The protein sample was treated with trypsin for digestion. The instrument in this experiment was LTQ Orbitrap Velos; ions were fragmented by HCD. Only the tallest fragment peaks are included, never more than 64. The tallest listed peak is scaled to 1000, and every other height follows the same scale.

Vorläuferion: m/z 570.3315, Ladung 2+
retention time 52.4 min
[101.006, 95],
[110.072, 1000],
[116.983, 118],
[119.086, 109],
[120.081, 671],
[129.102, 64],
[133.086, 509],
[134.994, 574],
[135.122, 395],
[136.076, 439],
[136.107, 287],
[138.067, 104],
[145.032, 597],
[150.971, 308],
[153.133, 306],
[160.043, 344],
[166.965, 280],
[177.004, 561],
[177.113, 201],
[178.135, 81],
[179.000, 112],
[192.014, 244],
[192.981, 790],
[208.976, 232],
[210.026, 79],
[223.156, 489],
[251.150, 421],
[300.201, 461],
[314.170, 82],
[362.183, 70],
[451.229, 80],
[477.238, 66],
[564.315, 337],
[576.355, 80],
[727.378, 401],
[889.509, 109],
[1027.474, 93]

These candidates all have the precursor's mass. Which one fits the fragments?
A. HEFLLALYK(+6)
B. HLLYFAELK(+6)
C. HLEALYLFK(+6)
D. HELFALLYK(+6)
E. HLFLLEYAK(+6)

Answer C: HLEALYLFK(+6). Count the b and y ions that match: 1 for A, 3 for B, 8 for C, 1 for D and 3 for E.

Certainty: 0.99
Annotation:
H immonium: 110.072
F immonium: 120.081
y1-H2O: 135.122
Y immonium: 136.076
y1-NH3: 136.107
y1: 153.133
a2: 223.156
b2: 251.150
y2: 300.201
LEA internal: 314.170
b3-H2O: 362.183
b4: 451.229
EALY internal: 477.238
b5: 564.315
y4: 576.355
b6: 727.378
y7: 889.509